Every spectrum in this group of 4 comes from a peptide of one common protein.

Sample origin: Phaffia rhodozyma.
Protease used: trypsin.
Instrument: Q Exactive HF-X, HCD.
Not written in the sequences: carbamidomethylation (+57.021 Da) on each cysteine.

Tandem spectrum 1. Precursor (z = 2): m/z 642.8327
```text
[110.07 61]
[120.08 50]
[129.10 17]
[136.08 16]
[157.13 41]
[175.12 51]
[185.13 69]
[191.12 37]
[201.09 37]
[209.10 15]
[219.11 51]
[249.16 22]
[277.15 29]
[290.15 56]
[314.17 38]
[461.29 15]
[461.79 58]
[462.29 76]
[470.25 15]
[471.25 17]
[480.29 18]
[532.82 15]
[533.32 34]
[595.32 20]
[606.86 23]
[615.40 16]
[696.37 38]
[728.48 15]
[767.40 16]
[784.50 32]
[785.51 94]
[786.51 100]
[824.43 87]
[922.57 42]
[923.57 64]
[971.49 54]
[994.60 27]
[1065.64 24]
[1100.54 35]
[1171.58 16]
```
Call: IAEFGATTAFTR
Conf.: 99%
Alternative assignments: none in contention
Explained peaks: 175.12 (y1); 595.32 (y5); 696.37 (y6); 767.40 (y7); 824.43 (y8); 971.49 (y9); 1100.54 (y10); 1171.58 (y11); 185.13 (b2); 314.17 (b3); 157.13 (a2); 120.08 (Imm-F)

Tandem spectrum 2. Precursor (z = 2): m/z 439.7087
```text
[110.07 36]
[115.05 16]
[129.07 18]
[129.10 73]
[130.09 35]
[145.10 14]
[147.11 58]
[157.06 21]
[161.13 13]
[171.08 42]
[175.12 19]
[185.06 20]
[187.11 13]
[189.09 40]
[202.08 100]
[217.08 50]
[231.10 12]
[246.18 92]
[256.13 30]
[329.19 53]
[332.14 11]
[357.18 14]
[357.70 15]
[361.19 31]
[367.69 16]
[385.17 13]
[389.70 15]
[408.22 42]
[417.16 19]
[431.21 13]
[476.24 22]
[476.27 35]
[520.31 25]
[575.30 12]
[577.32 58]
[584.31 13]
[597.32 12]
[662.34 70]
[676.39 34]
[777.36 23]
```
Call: TDSVDDVK
Conf.: 99%
Alternative assignments: none in contention
Explained peaks: 147.11 (y1); 246.18 (y2); 476.24 (y4); 575.30 (y5); 662.34 (y6); 777.36 (y7); 217.08 (b2); 129.10 (y1-H2O); 130.09 (y1-NH3); 385.17 (b4-H2O); 189.09 (a2); 417.16 (int. DSVD)

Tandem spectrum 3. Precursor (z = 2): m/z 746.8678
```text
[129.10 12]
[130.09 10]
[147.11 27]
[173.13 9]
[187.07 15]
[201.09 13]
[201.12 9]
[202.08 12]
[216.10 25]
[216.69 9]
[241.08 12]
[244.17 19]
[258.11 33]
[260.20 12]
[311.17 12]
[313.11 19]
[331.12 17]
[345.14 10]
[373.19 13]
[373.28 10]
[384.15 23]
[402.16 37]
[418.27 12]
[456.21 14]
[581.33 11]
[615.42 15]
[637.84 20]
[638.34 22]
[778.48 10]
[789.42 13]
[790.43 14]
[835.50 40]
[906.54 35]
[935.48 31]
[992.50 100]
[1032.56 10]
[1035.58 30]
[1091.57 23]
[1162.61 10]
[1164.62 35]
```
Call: SGGEAVGPQEYTGLK
Conf.: 99%
Alternative assignments: none in contention
Explained peaks: 147.11 (y1); 260.20 (y2); 418.27 (y4); 581.33 (y5); 935.48 (y8); 992.50 (y9); 1091.57 (y10); 1162.61 (y11); 202.08 (b3); 331.12 (b4); 402.16 (b5); 129.10 (y1-H2O); 130.09 (y1-NH3); 313.11 (b4-H2O); 384.15 (b5-H2O); 187.07 (int. GE); 201.09 (int. EA); 258.11 (int. QE)

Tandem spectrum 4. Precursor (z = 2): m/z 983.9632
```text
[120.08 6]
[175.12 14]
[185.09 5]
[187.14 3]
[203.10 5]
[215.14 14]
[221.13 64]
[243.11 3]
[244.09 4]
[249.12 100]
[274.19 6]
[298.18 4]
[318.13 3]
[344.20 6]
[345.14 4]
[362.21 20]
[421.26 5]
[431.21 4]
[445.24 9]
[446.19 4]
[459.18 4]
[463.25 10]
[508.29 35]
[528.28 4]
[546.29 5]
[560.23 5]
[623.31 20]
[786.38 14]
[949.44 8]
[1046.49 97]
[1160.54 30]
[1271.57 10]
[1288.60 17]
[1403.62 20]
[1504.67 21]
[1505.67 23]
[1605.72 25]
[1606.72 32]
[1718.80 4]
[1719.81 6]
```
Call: TFITTDQNPYYDSFVR
Conf.: 99%
Alternative assignments: none in contention
Explained peaks: 175.12 (y1); 274.19 (y2); 421.26 (y3); 508.29 (y4); 623.31 (y5); 786.38 (y6); 949.44 (y7); 1046.49 (y8); 1160.54 (y9); 1288.60 (y10); 1403.62 (y11); 1504.67 (y12); 1605.72 (y13); 1718.80 (y14); 249.12 (b2); 362.21 (b3); 463.25 (b4); 1271.57 (y10-NH3); 344.20 (b3-H2O); 445.24 (b4-H2O); 546.29 (b5-H2O); 221.13 (a2); 185.09 (int. TT-H2O); 187.14 (int. IT-CO); 203.10 (int. TT); 215.14 (int. IT); 243.11 (int. QN); 244.09 (int. DQ); 318.13 (int. TTD); 345.14 (int. TDQ); 431.21 (int. ITTD); 446.19 (int. TTDQ); 459.18 (int. TDQN); 120.08 (Imm-F); 1505.67 (y12 M+1); 1606.72 (y13 M+1); 1719.81 (y14 M+1)

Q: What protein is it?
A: leucine--tRNA ligase (A0A0F7SJW3).

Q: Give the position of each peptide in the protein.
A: TFITTDQNPYYDSFVR (237-252), SGGEAVGPQEYTGLK (287-301), TDSVDDVK (998-1005), IAEFGATTAFTR (1032-1043).

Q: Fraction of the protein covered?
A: The peptides include 51 of the 1113 residues of the protein (5%).